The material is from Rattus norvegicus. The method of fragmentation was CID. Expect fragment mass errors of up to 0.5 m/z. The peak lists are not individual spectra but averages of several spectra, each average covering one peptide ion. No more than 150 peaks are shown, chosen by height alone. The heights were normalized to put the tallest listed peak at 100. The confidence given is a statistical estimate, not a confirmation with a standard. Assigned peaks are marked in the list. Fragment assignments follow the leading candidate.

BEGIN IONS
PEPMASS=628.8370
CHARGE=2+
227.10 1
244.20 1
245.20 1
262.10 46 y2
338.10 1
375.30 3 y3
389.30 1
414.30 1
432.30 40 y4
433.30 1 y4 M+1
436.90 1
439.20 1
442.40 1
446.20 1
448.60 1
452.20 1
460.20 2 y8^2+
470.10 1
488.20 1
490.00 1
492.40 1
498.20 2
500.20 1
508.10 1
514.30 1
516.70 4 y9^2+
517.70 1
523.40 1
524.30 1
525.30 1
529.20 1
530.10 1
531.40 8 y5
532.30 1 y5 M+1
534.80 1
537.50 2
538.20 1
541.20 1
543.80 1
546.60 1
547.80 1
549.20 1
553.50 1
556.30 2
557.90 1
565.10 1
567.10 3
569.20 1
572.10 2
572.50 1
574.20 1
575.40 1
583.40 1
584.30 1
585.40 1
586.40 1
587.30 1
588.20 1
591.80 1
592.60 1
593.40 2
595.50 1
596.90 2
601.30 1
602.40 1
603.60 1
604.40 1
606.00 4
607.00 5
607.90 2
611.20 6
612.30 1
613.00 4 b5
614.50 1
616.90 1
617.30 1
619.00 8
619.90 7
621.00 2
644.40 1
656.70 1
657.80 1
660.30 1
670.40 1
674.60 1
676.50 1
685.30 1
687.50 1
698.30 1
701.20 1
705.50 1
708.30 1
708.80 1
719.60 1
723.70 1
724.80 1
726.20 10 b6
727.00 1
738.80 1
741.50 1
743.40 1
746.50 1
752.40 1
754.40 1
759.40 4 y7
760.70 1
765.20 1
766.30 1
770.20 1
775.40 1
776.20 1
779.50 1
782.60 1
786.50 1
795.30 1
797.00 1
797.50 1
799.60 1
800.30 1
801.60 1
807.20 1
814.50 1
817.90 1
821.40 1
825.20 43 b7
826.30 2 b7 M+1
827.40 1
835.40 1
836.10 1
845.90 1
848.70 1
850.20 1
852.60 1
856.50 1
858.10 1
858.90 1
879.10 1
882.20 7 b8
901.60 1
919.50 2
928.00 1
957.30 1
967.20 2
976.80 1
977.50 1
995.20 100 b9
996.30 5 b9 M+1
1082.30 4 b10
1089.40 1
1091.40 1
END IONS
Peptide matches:
1) Q[Gln->pyro-Glu]LLC[Carbamidomethyl]DLVGISR (99%)
Formula: C54H93N15O17S; Monoisotopic mass: 1255.6595 Da; Share of listed intensity explained: 69%; Backbone bonds with an ion: 9 of 10; Protein match: Alpha-aminoadipic semialdehyde synthase, mitochondrial (Aass, A2VCW9); Protein positions: 762-772; Protein's organism: Rattus norvegicus